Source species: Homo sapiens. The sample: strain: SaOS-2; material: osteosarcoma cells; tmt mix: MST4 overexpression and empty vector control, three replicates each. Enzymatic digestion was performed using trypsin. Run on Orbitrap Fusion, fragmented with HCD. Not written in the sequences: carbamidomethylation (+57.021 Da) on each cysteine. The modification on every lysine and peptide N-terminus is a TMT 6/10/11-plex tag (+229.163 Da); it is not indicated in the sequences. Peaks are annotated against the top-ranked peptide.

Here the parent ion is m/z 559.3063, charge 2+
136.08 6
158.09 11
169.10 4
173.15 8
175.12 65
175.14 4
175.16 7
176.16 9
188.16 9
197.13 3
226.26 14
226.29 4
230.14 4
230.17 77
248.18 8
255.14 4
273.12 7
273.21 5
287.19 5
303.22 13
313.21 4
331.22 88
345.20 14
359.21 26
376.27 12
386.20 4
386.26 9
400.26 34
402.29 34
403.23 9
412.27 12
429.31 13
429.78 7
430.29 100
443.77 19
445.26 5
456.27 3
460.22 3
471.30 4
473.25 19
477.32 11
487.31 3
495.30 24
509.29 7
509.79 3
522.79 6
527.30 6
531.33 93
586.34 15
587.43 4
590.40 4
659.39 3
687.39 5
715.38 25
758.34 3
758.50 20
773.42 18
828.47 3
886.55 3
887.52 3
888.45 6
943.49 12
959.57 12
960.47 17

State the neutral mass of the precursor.
Neutral mass = 2 × (m/z − 1.00728) = 1116.598 Da.

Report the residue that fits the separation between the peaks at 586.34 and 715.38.
A gap of 129.04 fits glutamate (E), residue mass 129.04.

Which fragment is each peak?
158.09,y1-17
175.12,y1
230.17,whole tag
273.12,y2-17
345.20,b1
386.20,y3-17
403.23,y3
445.26,a2
473.25,b2
586.34,b3
715.38,b4
773.42,y6
828.47,b5
943.49,b6

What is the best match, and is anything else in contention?
DQLELDR (prob. 95%)

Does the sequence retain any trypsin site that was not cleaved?
The peptide contains none.

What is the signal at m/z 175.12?
m/z 175.12 is labelled y1, which refers to the last residue (R), charge 1+.